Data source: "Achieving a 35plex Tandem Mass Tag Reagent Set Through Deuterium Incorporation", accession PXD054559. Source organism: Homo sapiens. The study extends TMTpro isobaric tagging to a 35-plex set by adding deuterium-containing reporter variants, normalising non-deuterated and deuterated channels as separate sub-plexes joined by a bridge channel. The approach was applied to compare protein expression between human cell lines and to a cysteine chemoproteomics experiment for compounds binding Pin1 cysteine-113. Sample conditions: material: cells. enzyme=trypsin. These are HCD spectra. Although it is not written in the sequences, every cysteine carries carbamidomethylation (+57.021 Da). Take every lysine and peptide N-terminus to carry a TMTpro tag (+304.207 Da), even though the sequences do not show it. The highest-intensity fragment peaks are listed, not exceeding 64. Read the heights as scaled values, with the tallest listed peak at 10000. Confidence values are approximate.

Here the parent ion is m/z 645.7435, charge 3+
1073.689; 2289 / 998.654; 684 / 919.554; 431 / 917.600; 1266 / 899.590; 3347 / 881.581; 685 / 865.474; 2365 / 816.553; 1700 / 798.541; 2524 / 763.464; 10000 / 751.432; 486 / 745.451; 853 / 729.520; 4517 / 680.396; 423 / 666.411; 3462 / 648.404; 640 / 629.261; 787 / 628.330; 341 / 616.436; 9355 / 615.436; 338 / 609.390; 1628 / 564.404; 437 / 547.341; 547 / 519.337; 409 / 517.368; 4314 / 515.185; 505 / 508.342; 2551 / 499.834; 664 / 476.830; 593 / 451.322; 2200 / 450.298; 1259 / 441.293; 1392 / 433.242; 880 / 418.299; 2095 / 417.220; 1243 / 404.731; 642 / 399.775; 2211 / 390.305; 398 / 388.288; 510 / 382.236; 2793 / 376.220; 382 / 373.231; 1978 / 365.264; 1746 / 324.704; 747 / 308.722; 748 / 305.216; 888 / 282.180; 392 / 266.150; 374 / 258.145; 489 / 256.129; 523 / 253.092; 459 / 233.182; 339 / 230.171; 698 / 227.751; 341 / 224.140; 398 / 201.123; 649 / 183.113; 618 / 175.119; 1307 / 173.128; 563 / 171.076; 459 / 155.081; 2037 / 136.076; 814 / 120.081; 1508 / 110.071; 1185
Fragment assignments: 451.322 -> y1, 508.342 -> y2, 609.390 -> y3, 666.411 -> y4, 763.464 -> y5, 382.236 -> y5²⁺, 919.554 -> y7, 418.299 -> b1, 517.368 -> b2, 616.436 -> b3, 729.520 -> b4, 816.553 -> b5, 917.600 -> b6, 1073.689 -> b8, 648.404 -> y4-H2O, 324.704 -> y4-H2O²⁺, 745.451 -> y5-H2O, 373.231 -> y5-H2O²⁺, 798.541 -> b5-H2O, 899.590 -> b6-H2O, 998.654 -> b7-H2O, 390.305 -> a1, 155.081 -> internal PG, 173.128 -> internal LS-CO, 183.113 -> internal LS-H2O, 201.123 -> internal LS, 256.129 -> internal PGT, 258.145 -> internal TVG, 305.216 -> tag ion
Candidates:
- LVVLSTVGVPGTGK (99%)
Elemental formula: C76[13C]14H157N17[15N]4O24; Precursor error: +1.3 ppm; Explained intensity: 70%; Backbone bonds with an ion: 13 of 13; From protein: Up-regulator of cell proliferation (URGCP, Q8TCY9); Protein's organism: Homo sapiens; Observed mass: 1934.209 Da